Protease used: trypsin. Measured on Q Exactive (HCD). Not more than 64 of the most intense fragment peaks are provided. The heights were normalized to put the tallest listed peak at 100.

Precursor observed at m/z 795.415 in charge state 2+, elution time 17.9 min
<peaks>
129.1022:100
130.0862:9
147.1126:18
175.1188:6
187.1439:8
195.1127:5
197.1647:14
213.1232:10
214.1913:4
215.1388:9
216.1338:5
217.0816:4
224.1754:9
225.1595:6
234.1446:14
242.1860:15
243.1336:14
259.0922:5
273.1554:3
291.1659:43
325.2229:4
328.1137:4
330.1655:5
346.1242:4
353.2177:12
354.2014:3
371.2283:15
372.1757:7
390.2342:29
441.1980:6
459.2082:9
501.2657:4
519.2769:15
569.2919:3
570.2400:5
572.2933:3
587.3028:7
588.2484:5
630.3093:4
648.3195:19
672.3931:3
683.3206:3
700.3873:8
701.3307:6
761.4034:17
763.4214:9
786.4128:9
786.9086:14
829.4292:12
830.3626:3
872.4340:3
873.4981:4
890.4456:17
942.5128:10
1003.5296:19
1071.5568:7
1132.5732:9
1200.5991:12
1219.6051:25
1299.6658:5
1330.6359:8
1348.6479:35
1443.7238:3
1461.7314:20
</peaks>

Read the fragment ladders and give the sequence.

Since the precursor at m/z 795.415 has charge 2+, its neutral mass is 1588.815 Da.

y series read C-terminus first; origin at water plus a proton (19.018):
y1 147.1126: +128.0948 = K
y2 234.1446: +87.0320 = S
y3 291.1659: +57.0213 = G
y4 390.2342: +99.0683 = V
y5 519.2769: +129.0427 = E
y6 648.3195: +129.0426 = E
y7 761.4034: +113.0839 = L/I
y8 890.4456: +129.0422 = E
y9 1003.5296: +113.0840 = L/I
y10 1132.5732: +129.0436 = E
y11 1219.6051: +87.0319 = S
y12 1348.6479: +129.0428 = E
y13 1461.7314: +113.0835 = L/I
Final y -> MH+: 128.09 = K

b series, reading in from the N-terminus, initial value a proton (1.007):
b2 242.1860: +241.1787 = a gap that fits K + L/I (order open)
b3 371.2283: +129.0423 = E
b5 587.3028: +216.0745 = a gap that fits D + T, or E + S (order open)
b6 700.3873: +113.0845 = L/I
b7 829.4292: +129.0419 = E
b8 942.5128: +113.0836 = L/I
b9 1071.5568: +129.0440 = E
b10 1200.5991: +129.0423 = E
b11 1299.6658: +99.0667 = V
b13 1443.7238: +144.0580 = a gap that fits G + S (order open)
Remaining mass between the last b ion and MH+ - H2O: 128.09 = K

So the match is KLESELEIEEVGSK, and its mass works out to 1588.820 Da. Caveat: nothing in these steps tells L from I.

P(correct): 99%
Annotated peaks: 129.1022 [y1-18], 130.0862 [y1-17], 147.1126 [y1], 214.1913 [a2], 215.1388 [internal LE-28], 216.1338 [y2-18], 217.0816 [internal ES], 224.1754 [b2-18], 225.1595 [b2-17], 234.1446 [y2], 242.1860 [b2], 243.1336 [internal LE], 259.0922 [internal EE], 273.1554 [y3-18], 291.1659 [y3], 328.1137 [internal ESE-18], 330.1655 [internal LES], 346.1242 [internal ESE], 353.2177 [b3-18], 354.2014 [b3-17], 371.2283 [b3], 372.1757 [internal ELE], 390.2342 [y4], 459.2082 [internal LESE], 501.2657 [y5-18], 519.2769 [y5], 569.2919 [b5-18], 587.3028 [b5], 630.3093 [y6-18], 648.3195 [y6], 672.3931 [a6], 700.3873 [b6], 761.4034 [y7], 786.4128 [p-18^2+], 786.9086 [p-17^2+], 829.4292 [b7], 872.4340 [y8-18], 890.4456 [y8], 942.5128 [b8], 1003.5296 [y9], 1071.5568 [b9], 1132.5732 [y10], 1200.5991 [b10], 1219.6051 [y11], 1299.6658 [b11], 1330.6359 [y12-18], 1348.6479 [y12], 1443.7238 [b13], 1461.7314 [y13]